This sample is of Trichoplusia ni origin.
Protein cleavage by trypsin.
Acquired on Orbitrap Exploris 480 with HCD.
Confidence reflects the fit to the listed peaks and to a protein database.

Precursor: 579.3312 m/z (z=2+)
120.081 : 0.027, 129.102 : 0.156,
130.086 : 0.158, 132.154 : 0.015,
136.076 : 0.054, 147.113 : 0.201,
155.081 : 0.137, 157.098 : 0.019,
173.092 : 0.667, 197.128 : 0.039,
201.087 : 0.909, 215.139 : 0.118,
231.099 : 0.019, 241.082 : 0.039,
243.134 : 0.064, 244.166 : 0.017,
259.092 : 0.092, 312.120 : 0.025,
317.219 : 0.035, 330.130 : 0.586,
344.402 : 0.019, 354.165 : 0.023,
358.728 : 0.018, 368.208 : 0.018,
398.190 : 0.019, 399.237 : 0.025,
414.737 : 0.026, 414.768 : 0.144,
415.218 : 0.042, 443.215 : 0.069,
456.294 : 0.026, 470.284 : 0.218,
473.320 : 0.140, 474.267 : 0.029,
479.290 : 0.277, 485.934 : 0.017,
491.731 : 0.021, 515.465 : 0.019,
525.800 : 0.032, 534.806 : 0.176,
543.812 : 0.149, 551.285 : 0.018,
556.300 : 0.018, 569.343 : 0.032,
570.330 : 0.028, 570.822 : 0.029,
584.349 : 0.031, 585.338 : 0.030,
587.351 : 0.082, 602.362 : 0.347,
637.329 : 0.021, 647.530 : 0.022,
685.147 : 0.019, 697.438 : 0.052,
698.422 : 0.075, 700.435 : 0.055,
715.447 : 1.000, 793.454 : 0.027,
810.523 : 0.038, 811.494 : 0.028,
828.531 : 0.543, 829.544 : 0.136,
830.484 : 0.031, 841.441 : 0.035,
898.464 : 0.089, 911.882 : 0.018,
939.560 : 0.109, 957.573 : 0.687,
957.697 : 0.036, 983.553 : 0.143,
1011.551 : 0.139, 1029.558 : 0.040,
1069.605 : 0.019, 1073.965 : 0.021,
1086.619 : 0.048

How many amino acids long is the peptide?
Residues: 10.

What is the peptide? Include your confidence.
AEEILERGLK (confidence 0.99)

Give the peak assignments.
147.113 y1; 317.219 y3; 473.320 y4; 602.362 y5; 715.447 y6; 828.531 y7; 414.768 y7²⁺; 957.573 y8; 479.290 y8²⁺; 1086.619 y9; 543.812 y9²⁺; 201.087 b2; 330.130 b3; 443.215 b4; 556.300 b5; 841.441 b7; 898.464 b8; 1011.551 b9; 129.102 y1-H2O; 130.086 y1-NH3; 456.294 y4-NH3; 584.349 y5-H2O; 585.338 y5-NH3; 697.438 y6-H2O; 698.422 y6-NH3; 810.523 y7-H2O; 939.560 y8-H2O; 470.284 y8-H2O²⁺; 534.806 y9-H2O²⁺; 312.120 b3-H2O; 173.092 a2; 415.218 a4; 983.553 a9; 570.330 precursor-H2O²⁺; 570.822 precursor-NH3²⁺; 215.139 internal-EI-CO; 231.099 internal-EE-CO; 241.082 internal-EE-H2O; 243.134 internal-EI; 259.092 internal-EE; 399.237 internal-LER

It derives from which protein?
60S ribosomal protein L11 (LOC113492822, A0A7E5VDC1), residues 94 to 103.

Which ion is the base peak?
For m/z 715.447, the assignment is y6: the last 6 residues (LERGLK), charge 1+.

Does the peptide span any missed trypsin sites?
1, after R7.

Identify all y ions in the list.
y1, y3, y4, y5, y6, y7, y8 and y9.